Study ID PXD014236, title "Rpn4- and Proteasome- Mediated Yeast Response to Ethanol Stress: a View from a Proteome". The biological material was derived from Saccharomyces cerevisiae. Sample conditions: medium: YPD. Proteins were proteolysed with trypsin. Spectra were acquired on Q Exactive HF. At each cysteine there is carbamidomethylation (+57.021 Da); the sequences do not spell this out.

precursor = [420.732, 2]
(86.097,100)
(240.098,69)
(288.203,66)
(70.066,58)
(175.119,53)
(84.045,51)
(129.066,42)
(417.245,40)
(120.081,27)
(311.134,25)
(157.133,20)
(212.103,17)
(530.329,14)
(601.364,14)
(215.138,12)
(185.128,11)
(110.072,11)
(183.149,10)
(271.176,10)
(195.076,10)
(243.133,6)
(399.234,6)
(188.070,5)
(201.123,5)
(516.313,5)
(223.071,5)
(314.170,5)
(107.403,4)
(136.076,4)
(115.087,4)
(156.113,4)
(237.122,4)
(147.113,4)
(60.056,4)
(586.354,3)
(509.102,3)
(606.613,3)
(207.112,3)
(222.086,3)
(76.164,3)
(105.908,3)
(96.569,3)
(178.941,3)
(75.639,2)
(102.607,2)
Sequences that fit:
- [Gln->pyro-Glu]-QQALELR (prob. 0.99)
PTMs: cyclisation to pyroglutamate on the N-terminus; Explained intensity: 70%; Backbone bonds with an ion: 5 of 6; Source protein: Heat shock protein 104 (HSP104, P31539); Protein positions: 142-148; Observed mass: 839.449 Da
Annotated peaks: 84.045 -> a1, 86.097 -> imm(L/I), 157.133 -> int AL-CO, 175.119 -> y1, 185.128 -> int AL, 212.103 -> a2, 215.138 -> int LE-CO, 222.086 -> b2-H2O, 223.071 -> b2-NH3, 240.098 -> b2, 243.133 -> int LE, 271.176 -> y2-NH3, 288.203 -> y2, 311.134 -> b3, 314.170 -> int ALE, 399.234 -> y3-H2O, 417.245 -> y3, 530.329 -> y4, 601.364 -> y5